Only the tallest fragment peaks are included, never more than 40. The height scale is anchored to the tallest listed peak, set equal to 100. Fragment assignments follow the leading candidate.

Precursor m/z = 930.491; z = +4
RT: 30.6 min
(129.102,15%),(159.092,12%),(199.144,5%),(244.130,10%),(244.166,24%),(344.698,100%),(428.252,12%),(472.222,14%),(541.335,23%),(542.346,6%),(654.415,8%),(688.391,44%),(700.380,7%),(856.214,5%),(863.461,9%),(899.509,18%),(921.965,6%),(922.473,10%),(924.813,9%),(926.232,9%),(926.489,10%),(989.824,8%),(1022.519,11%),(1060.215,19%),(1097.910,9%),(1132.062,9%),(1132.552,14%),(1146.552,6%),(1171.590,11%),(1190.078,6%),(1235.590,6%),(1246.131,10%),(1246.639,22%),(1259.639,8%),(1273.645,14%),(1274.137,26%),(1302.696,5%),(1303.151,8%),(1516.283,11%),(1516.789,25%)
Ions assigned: [(244.130, "int. DK"), (344.698, "y5^2"), (428.252, "b4"), (541.335, "b5"), (654.415, "b6"), (688.391, "y5"), (926.232, "prec-NH3^4"), (926.489, "prec-NH3^4 M+1"), (1022.519, "y27^3"), (1060.215, "y28^3"), (1097.910, "y29^3"), (1516.283, "b28^2"), (1516.789, "b28^2 M+1")]
ID: LADKIIVELNAAHSKSAMGLHDVYEPLDPPYRR
Confidence: 60%
Neutral mass: 3717.935 Da

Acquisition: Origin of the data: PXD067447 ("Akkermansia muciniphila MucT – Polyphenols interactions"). Sample organism: Akkermansia muciniphila ATCC BAA-835. The sample: strain: MucT (ATCC BAA-835); material: cells; medium: basal medium; treatment: vehicle control; time: 12 h. The digestion used trypsin. Instrument: Orbitrap Exploris 480; fragmentation: HCD.